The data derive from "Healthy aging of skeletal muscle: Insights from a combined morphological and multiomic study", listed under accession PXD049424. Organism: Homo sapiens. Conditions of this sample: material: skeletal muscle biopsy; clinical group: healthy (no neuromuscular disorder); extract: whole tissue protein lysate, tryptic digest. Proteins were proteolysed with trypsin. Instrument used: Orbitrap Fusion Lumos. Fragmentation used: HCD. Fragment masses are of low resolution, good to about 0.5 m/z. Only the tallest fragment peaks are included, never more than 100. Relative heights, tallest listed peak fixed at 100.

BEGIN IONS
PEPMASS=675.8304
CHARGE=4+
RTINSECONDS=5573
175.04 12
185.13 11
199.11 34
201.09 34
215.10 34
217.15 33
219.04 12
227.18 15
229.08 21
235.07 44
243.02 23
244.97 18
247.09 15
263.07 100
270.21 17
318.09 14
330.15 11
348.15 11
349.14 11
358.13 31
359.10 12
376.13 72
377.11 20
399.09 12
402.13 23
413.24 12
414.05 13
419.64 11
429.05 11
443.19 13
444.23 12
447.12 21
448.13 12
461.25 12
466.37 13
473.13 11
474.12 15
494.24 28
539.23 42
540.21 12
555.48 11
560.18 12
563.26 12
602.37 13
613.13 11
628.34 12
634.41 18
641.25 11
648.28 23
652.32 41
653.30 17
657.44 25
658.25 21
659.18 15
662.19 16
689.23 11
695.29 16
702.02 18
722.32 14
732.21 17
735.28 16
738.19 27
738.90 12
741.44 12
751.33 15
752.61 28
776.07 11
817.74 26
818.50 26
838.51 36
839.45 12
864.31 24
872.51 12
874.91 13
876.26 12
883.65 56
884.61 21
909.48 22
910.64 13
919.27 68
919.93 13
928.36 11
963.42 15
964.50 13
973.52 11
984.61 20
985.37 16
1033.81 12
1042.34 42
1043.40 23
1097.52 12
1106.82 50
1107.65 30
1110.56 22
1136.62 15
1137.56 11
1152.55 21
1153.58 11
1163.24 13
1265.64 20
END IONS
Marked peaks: y1 at 175.04, y3 at 402.13, y4 at 539.23, y5 at 652.32, y6 at 751.33, y7 at 838.51, y8 at 909.48, y10 at 1152.55, y11 at 1265.64, y12(2+) at 702.02, y13(2+) at 752.61, y15(2+) at 883.65, y16(2+) at 919.27, y17(2+) at 984.61, y18(2+) at 1042.34, y19(2+) at 1106.82, y20(2+) at 1163.24, b2 at 263.07, b3 at 376.13, b7 at 864.31, b3-H2O at 358.13, a2 at 235.07, a3 at 348.15, a4 at 461.25, y4(2+) or y2-H2O at 270.21, b3 isotope at 377.11, y4 isotope at 540.21, y5 isotope at 653.30, y7 isotope at 839.45, y8 isotope at 910.64, y10 isotope at 1153.58
Possible peptides:
1. FDLLEDMAMMTHLNEASVLHNLR, probability 99%
Mods: none
Elemental formula: C116H186N32O36S3
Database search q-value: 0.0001
Species: Homo sapiens
Residues whose order the peaks leave open: F1-D2, N14-E15, N21-L22